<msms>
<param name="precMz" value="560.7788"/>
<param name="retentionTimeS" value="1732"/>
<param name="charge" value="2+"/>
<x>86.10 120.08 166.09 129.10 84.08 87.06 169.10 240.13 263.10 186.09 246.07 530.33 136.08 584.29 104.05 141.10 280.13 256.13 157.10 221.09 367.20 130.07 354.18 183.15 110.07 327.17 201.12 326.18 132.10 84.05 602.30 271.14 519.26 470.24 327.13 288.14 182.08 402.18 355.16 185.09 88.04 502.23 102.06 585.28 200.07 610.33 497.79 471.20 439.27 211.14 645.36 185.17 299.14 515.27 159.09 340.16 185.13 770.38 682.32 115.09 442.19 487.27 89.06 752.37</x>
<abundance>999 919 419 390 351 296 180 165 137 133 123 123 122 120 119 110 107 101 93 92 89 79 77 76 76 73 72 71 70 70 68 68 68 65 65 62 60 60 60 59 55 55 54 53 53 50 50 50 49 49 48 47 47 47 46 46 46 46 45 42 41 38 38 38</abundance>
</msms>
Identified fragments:
- immonium K-17, 84.08
- immonium L/I, 86.10
- immonium N, 87.06
- immonium M, 104.05
- immonium F, 120.08
- a1, 129.10
- int PA-28, 141.10
- b1, 157.10
- y1, 166.09
- int PA, 169.10
- int SP, 185.09
- int AN, 186.09
- int LS, 201.12
- int PAA, 240.13
- int SPA, 256.13
- y2-17, 263.10
- b2, 271.14
- y2, 280.13
- int SPAA, 327.17
- int PAAN, 354.18
- b3, 402.18
- a4, 487.27
- y5-17, 502.23
- b4, 515.27
- y5, 519.26
- b5-18, 584.29
- b5, 602.30
- b6-17, 682.32
- b7-18, 752.37
- b7, 770.38
Possible sequences:
1. [Formyl]-KNMLSPAANF, moderate, 80%
Measured neutral mass: 1119.543 Da

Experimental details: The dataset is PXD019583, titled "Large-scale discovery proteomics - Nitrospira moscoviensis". The sample was prepared from Nitrospira moscoviensis. Conditions of this sample: strain: M-1; genome: NZ_CP011801.1; material: cells; medium: NOB mineral salts medium with nitrite; setting: membrane bioreactor, steady state; extract: membrane protein fraction (DDM solubilised). The protein sample was treated with chymotrypsin for digestion. Instrument | Q Exactive.